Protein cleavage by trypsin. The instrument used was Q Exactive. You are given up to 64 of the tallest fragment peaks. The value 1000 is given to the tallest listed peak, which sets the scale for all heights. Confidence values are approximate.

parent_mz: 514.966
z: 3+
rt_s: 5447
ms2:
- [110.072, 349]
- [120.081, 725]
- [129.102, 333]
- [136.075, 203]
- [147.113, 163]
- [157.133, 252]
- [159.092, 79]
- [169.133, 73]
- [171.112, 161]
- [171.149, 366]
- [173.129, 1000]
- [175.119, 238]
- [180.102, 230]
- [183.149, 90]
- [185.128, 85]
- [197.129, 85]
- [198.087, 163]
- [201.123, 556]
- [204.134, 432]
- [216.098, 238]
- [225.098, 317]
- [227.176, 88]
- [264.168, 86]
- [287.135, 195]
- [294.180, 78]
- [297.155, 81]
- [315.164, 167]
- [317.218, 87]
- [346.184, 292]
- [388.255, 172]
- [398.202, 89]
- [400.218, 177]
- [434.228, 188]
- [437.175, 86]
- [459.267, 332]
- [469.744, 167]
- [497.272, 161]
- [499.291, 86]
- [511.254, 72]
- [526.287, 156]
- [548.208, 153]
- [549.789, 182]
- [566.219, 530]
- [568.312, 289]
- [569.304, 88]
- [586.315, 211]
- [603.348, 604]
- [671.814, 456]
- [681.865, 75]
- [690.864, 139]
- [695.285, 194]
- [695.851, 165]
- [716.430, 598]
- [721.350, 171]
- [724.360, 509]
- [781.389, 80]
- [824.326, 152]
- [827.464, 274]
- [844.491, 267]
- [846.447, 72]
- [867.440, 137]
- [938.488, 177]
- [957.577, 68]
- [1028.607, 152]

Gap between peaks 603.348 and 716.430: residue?
The residue matching the gap of 113.082 is leucine or isoleucine (L/I), residue mass 113.084.

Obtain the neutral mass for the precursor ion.
A neutral mass of 1541.876 Da follows from (m/z − 1.00728) × 3.

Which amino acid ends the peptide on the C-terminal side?
Residue: lysine (K).

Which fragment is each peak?
  147.11 y1 +K
  204.13 y2 +G
  317.22 y3 +I
  388.26 y4 +A
  603.35 y6 +SQ
  716.43 y7 +L
  844.49 y8 +Q
  957.58 y9 +I
  1028.61 y10 +A
  201.12 b2 +SL
  315.16 b3 +N
  586.32 b6 +TVA
  827.46 b8 +IQ
  129.10 y1-H2O
  499.29 y5-NH3
  297.16 b3-H2O
  398.20 b4-H2O
  497.27 b5-H2O
  568.31 b6-H2O
  173.13 a2
  287.14 internal SQA
  400.22 internal LSQA

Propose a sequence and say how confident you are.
{"SLNTVAIQLSQAIGK": 0.99}

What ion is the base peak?
What appears at m/z 173.129 is a2, namely the first 2 residues (SL), charge 1+, minus CO.

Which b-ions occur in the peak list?
b2, b3, b6 and b8.

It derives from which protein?
peptidoglycan glycosyltransferase (F7D13_05600, A0ABX6EJG7, Methylocystis rosea), residues 463 to 477; number of other genes with the same peptide: 1.